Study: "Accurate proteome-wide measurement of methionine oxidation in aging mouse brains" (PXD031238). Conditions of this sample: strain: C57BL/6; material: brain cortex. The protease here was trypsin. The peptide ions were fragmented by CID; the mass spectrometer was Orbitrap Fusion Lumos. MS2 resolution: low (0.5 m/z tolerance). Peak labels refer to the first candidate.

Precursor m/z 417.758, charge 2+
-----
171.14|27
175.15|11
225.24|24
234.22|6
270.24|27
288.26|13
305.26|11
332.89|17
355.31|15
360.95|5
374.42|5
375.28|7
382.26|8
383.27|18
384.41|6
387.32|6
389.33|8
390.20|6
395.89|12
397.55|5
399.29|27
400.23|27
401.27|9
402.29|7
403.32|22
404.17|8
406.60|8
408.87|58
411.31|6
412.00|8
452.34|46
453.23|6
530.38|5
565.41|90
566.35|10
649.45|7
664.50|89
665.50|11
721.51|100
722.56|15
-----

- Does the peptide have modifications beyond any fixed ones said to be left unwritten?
  No, there is none to report.

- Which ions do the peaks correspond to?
  234.22 y2, 305.26 y3, 452.34 y4, 565.41 y5, 664.50 y6, 332.89 y6(2+), 721.51 y7, 171.14 b2, 270.24 b3, 383.27 b4, 530.38 b5, 288.26 y3-NH3, 355.31 a4, 408.87 prec-H2O(2+), 384.41 b4 M+1, 453.23 y4 M+1, 566.35 y5 M+1, 665.50 y6 M+1, 722.56 y7 M+1

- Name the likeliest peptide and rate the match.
  IGVLFASK (high, 99%)

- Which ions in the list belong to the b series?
  b2, b3, b4 and b5.

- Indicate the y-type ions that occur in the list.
  y2, y3, y4, y5, y6 and y7.